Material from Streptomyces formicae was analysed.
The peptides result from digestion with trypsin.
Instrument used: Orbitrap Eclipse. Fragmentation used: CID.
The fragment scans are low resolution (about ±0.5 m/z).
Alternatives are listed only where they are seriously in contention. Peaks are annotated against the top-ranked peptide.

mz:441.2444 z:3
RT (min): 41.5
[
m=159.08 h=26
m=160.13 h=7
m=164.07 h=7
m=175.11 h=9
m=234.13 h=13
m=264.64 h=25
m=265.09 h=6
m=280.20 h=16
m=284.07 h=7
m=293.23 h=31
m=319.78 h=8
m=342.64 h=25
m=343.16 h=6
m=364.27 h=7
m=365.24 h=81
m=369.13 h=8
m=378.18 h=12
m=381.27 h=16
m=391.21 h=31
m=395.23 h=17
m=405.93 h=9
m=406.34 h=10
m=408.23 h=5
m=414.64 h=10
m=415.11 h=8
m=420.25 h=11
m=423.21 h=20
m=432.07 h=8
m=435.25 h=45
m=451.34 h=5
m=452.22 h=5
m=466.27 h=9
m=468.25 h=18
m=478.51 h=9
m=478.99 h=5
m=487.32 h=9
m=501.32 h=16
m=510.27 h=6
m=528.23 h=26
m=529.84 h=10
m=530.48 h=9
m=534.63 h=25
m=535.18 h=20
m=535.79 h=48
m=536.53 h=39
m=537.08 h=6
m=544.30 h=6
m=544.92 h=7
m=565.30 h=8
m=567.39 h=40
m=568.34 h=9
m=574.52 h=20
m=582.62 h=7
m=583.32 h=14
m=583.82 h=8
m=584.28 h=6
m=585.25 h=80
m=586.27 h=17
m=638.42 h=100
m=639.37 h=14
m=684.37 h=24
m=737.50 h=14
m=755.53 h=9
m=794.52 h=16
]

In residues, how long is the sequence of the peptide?
9 residues long.

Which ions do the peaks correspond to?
[(175.11, "y1"), (391.21, "y3"), (528.23, "y4"), (264.64, "y4++"), (585.25, "y5"), (293.23, "y5++"), (684.37, "y6"), (342.64, "y6++"), (755.53, "y7"), (378.18, "y7++"), (468.25, "b1"), (567.39, "b2"), (638.42, "b3"), (737.50, "b4"), (794.52, "b5"), (466.27, "b6++"), (574.52, "b8++"), (565.30, "b8-H2O++"), (435.25, "p-H2O+++"), (568.34, "b2 isotope"), (586.27, "y5 isotope"), (639.37, "b3 isotope")]

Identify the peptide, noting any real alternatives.
1) (tmtpro)-YVAVGHSER (99%)